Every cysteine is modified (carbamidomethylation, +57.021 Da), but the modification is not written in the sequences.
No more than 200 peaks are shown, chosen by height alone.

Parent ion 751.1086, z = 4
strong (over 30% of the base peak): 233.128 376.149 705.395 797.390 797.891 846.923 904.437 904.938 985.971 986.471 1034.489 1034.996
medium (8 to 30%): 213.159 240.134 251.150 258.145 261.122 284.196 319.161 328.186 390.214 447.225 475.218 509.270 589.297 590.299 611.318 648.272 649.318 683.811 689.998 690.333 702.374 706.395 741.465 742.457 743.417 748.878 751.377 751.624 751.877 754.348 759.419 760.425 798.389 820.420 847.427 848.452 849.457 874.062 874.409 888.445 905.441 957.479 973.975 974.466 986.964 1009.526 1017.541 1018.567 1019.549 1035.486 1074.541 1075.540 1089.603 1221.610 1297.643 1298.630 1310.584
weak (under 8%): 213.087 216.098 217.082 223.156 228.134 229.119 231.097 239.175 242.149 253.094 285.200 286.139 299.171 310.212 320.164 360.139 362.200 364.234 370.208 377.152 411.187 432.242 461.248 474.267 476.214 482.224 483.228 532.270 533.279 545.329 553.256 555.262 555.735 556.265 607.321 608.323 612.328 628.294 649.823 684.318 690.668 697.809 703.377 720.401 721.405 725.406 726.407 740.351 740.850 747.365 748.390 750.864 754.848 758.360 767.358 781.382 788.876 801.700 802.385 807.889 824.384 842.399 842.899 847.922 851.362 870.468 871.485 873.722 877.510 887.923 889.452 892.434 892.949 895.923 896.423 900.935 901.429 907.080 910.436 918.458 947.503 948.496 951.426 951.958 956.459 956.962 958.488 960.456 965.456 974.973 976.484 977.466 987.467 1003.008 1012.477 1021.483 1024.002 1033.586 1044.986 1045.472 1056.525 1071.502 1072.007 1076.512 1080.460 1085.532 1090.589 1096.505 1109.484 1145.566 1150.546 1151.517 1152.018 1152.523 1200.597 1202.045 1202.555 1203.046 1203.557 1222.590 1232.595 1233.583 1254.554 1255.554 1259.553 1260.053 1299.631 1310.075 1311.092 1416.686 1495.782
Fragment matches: 284.196 [b3] | 285.200 [b3 13C] | 390.214 [y3] | 461.248 [y4] | 589.297 [y5] | 590.299 [y5 13C] | 759.419 [y7] | 760.425 [y7 13C] | 801.700 [y22³⁺] | 802.385 [y14-H2O²⁺] | 873.722 [y24³⁺] | 874.062 [y24³⁺ 13C] | 888.445 [y8] | 889.452 [y8 13C] | 910.436 [y16-NH3²⁺] | 976.484 [y17²⁺] | 1044.986 [y18²⁺] | 1056.525 [y9-H2O] | 1074.541 [y9] | 1075.540 [y9 13C] | 1145.566 [y10] | 1151.517 [y21²⁺] | 1152.018 [y21²⁺ 13C] | 1152.523 [y21²⁺ 13C2] | 1202.045 [y22²⁺] | 1202.555 [y22²⁺ 13C] | 1203.046 [y22²⁺ 13C2] | 1203.557 [y22²⁺ 13C3] | 1232.595 [y11] | 1259.553 [y23²⁺] | 1260.053 [y23²⁺ 13C] | 1310.075 [y24²⁺] | 1310.584 [y24²⁺ 13C] | 1311.092 [y24²⁺ 13C2]
Top candidate: VAIVTDTGGVDDKSFNQSAWEGLQAWGK + a sodium ion in place of a proton (+21.982 Da) (site open) - 0.40
Observed mass: 3000.405 Da

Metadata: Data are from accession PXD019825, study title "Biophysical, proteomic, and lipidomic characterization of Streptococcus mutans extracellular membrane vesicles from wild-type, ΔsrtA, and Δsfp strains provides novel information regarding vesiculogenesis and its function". Sample organism: Streptococcus mutans serotype C. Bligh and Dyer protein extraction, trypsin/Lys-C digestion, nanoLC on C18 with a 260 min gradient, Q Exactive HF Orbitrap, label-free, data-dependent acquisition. Experimental condition: material: cytoplasmic membrane; medium: Terleckyj defined medium; genotype: srtA deletion. Digestion: trypsin. The instrument was Q Exactive HF.